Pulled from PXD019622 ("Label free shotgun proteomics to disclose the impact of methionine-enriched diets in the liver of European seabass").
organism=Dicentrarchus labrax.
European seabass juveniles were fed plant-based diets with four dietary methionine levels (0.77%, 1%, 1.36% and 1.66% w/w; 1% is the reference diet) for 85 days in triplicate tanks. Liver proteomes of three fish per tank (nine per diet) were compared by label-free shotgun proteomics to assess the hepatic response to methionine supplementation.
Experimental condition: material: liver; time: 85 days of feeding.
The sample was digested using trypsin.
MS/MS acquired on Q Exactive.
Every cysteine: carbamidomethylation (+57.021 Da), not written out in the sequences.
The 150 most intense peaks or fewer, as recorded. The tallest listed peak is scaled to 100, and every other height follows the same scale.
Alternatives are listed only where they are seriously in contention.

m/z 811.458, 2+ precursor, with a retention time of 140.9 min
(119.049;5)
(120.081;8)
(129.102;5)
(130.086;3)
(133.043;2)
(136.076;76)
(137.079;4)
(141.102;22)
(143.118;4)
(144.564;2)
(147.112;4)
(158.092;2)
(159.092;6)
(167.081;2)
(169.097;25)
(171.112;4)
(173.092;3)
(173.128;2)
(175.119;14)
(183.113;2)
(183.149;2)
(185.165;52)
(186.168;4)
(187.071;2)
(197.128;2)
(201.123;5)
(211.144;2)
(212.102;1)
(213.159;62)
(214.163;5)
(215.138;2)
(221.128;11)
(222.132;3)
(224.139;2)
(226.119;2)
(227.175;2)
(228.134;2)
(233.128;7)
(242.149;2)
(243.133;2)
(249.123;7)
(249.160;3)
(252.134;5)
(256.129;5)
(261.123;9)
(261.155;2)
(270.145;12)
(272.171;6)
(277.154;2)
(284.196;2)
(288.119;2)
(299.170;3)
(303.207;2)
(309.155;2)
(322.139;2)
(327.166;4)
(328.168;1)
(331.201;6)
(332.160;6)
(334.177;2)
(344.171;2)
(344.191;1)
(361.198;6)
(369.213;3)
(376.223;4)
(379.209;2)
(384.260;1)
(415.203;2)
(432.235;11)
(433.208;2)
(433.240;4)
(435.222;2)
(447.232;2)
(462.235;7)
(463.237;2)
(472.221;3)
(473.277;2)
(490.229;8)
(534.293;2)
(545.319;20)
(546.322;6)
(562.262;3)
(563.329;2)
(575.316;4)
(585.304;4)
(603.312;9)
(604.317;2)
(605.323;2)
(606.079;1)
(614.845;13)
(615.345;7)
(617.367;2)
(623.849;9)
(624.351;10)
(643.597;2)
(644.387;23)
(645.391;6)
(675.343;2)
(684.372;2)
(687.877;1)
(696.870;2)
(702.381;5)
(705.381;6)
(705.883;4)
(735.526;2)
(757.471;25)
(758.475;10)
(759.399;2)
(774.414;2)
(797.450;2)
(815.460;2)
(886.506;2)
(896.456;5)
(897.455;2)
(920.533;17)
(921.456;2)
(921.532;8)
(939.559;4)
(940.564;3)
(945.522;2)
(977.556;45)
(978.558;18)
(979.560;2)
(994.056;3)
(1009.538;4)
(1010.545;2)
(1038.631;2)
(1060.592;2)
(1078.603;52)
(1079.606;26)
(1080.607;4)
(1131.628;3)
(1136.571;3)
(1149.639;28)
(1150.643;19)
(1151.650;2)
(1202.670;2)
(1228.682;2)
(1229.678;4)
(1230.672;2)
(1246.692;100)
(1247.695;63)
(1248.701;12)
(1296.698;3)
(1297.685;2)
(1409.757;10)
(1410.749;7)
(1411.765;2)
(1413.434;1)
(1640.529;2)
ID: VLYPATGYLVLAWR - almost certain, 99%
Modifications: none; Formula: C80H120N18O18; Cleavages seen: 12 of 13
Matched peaks:
y1+ 175.119
y2+ 361.198
y3+ 432.235
y4+ 545.319
y5+ 644.387
y6+ 757.471
y7+ 920.533
y8+ 977.556
y9+ 1078.603
y10+ 1149.639
y11+ 1246.692
y11++ 623.849
y12+ 1409.757
y12++ 705.381
b2+ 213.159
b3+ 376.223
b4+ 473.277
b7+ 702.381
y1-NH3+ 158.092
y2-NH3+ 344.171
y9-H2O+ 1060.592
y10-H2O+ 1131.628
y11-H2O+ 1228.682
y11-H2O++ 614.845
y12-NH3++ 696.870
b7-H2O+ 684.372
a2+ 185.165
internal PA-CO 141.102
internal PA 169.097
internal AT 173.092
internal YP-CO 233.128
internal LY-CO 249.160
internal PAT-H2O 252.134
internal YP 261.123
internal PAT 270.145
internal LY 277.154
internal VLA 284.196
internal TGY 322.139
internal PATG 327.166
internal YPA 332.160
internal GYL 334.177
internal YPAT 433.208
internal TGYL 435.222
internal PATGY 490.229
internal PATGYL 603.312
immonium Y 136.076
immonium W 159.092
immonium Y 13C 137.079
a2+ 13C 186.168
b2+ 13C 214.163
internal PATG 13C 328.168
y3+ 13C 433.240
y4+ 13C 546.322
internal PATGYL 13C 604.317
internal PATGYL 13C2 605.323
y11-H2O++ 13C 615.345
y11++ 13C 624.351
y5+ 13C 645.391
y12++ 13C 705.883
y6+ 13C 758.475
y7+ 13C 921.532
y8+ 13C 978.558
y8+ 13C2 979.560
y9+ 13C 1079.606
y9+ 13C2 1080.607
y10+ 13C 1150.643
y10+ 13C2 1151.650
y11+ 13C 1247.695
y11+ 13C2 1248.701
y12+ 13C 1410.749
y12+ 13C2 1411.765